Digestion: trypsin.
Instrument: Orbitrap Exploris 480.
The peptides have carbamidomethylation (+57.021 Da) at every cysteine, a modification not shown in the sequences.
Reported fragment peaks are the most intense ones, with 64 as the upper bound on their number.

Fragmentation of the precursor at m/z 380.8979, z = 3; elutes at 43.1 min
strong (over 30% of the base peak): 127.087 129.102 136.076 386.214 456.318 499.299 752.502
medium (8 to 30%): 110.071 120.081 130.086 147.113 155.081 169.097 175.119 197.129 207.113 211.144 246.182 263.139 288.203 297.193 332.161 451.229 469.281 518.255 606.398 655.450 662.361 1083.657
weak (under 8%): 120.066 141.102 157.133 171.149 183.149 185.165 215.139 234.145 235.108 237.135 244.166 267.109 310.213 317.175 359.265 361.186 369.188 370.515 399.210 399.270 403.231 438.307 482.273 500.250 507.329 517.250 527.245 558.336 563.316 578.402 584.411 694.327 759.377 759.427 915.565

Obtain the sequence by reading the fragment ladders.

The precursor appears at m/z 380.8979 with charge 3+; its neutral mass is 1139.672 Da.

The y ions, taken from the C-terminus, build up from water plus a proton (19.018):
y1 147.113: +128.095 = K
y2 246.182: +99.069 = V
y3 359.265: +113.083 = L/I
y4 456.318: +97.053 = P
y5 584.411: +128.093 = K
y6 655.450: +71.039 = A
y7 752.502: +97.052 = P
y8 915.565: +163.063 = Y
y10 1083.657: +168.092 = maybe A + P; order not shown
Between the last y ion and the whole peptide (MH+): 57.02 = G

Combined: G{168.092}YPAKPLVK. These steps give only the mass of each gap. I and L are not distinguished.

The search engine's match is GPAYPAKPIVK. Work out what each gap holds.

PA accounts for the 168.092 gap (calc. 168.090).
Peptide mass: 1139.670 Da (calculated).

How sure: almost certain
Marked peaks: 127.087 a2, 129.102 y1-H2O, 130.086 y1-NH3, 136.076 imm Y, 141.102 PA-CO internal, 147.113 y1, 155.081 b2, 169.097 PA internal, 183.149 PI-CO internal, 207.113 AY-CO internal, 211.144 PI internal, 235.108 AY internal, 246.182 y2, 297.193 PAK internal, 310.213 PIV internal, 332.161 PAY internal, 359.265 y3, 438.307 y4-H2O, 456.318 y4, 500.250 PAYPA internal, 507.329 PAKPI internal, 584.411 y5, 606.398 PAKPIV internal, 655.450 y6, 752.502 y7, 915.565 y8, 1083.657 y10